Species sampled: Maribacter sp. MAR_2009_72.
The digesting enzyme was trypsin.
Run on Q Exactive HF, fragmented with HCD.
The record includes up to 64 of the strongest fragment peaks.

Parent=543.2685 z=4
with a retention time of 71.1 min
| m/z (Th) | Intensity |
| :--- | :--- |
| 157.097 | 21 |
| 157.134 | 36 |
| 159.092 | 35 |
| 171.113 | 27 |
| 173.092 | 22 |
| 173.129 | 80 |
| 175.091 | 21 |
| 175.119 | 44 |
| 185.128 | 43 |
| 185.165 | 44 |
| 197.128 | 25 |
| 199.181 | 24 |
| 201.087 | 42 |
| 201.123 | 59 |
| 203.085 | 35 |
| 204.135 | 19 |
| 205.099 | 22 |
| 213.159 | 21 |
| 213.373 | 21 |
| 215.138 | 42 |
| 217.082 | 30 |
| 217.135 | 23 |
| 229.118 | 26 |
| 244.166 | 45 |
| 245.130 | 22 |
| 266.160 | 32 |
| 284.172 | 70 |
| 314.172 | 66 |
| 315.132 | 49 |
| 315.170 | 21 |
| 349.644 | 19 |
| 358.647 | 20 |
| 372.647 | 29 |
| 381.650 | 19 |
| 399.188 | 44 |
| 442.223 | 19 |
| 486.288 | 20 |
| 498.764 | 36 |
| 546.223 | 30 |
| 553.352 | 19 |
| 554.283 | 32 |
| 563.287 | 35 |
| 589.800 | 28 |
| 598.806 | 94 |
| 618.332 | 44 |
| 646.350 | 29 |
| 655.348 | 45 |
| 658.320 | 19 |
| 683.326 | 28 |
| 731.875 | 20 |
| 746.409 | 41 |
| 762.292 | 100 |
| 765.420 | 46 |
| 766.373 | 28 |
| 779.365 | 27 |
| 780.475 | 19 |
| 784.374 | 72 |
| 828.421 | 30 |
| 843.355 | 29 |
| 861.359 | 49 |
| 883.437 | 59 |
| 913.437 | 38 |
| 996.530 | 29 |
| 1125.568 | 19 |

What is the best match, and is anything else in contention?
TPEAM[+15.9949]TDVIAEIVTHFDHK 0.99

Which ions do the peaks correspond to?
{"284.172": "y2", "683.326": "y5", "784.374": "y6", "883.437": "y7", "442.223": "y7 2+", "996.530": "y8", "498.764": "y8 2+", "1125.568": "y9", "563.287": "y9 2+", "598.806": "y10 2+", "655.348": "y11 2+", "399.188": "b4", "546.223": "b5", "762.292": "b7", "861.359": "b8", "266.160": "y2-H2O", "554.283": "y9-H2O 2+", "589.800": "y10-H2O 2+", "646.350": "y11-H2O 2+", "913.437": "y16-NH3 2+", "843.355": "b8-H2O", "171.113": "a2", "157.134": "int IA-CO", "173.092": "int EA-CO", "173.129": "int VT-CO", "185.128": "int IA", "185.165": "int VI-CO", "201.087": "int EA", "201.123": "int VT", "213.159": "int VI", "217.082": "int TD", "314.172": "int IAE"}

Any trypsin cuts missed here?
None.

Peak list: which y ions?
y2, y5, y6, y7, y8, y9, y10 and y11.

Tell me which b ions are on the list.
b4, b5, b7 and b8.

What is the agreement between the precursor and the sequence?
Against the calculated m/z of 543.2676, the error is +1.7 ppm.